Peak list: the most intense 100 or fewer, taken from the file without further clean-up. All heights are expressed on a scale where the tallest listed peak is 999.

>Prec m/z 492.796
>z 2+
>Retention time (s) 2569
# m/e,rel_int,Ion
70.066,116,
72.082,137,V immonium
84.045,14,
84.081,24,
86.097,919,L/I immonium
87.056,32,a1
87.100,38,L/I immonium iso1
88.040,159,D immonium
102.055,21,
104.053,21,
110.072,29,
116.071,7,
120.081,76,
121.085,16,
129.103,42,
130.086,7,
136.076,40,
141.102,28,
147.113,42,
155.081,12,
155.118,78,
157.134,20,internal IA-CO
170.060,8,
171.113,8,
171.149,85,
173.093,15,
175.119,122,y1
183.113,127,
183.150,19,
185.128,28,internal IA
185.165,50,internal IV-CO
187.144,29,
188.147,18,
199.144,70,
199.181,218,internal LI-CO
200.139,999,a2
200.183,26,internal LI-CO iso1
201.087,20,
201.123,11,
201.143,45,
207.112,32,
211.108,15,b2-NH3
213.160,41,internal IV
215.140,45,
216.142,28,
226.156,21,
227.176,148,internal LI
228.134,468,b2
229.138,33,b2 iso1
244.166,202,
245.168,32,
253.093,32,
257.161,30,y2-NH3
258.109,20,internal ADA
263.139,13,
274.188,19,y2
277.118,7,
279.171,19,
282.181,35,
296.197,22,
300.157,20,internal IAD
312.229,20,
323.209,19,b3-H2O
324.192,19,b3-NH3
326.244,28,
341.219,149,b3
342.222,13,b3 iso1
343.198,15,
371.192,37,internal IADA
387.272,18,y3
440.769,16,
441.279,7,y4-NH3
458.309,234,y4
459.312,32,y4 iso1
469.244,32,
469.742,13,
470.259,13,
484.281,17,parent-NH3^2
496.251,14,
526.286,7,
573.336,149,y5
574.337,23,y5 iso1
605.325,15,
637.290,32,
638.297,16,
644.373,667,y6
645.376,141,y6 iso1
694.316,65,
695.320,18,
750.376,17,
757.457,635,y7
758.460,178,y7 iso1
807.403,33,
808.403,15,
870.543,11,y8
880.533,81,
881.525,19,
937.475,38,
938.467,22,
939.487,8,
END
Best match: NLIADAIVR (0.99)
Chemical formula: C43H77N13O13
Backbone bonds with an ion: 8 of 8
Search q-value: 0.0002
From protein: Ribosome assembly RNA-binding protein YhbY (yhbY, A0A6L9JPY5)
Precursor neutral mass: 983.577 Da
Order not shown by the fragments: none

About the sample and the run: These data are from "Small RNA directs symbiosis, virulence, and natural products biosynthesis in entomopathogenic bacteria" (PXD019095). This sample is of Photorhabdus laumondii origin. The proteins underwent trypsin digestion. Spectra were acquired on Q Exactive.